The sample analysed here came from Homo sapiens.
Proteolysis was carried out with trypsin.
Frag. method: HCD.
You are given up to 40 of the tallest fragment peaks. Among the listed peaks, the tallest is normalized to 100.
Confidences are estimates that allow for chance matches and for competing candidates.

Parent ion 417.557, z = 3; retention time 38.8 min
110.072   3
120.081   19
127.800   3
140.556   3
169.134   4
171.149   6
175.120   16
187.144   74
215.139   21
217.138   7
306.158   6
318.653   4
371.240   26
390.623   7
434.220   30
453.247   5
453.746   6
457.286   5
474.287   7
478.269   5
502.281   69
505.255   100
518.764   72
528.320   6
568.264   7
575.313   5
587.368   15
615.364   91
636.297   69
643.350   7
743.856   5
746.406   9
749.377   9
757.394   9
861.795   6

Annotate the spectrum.
y1 175.120, y2 306.158, y3 434.220, y4 505.255, y5 636.297, y5²⁺ 318.653, y6 749.377, b3 371.240, b4 502.281, b5 615.364, b6 746.406, a4 474.287, a5 587.368, int TL-CO 187.144, int TL 215.139

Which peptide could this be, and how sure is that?
RTLMLMAQMR 0.99

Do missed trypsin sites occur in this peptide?
After R1; 1 in total.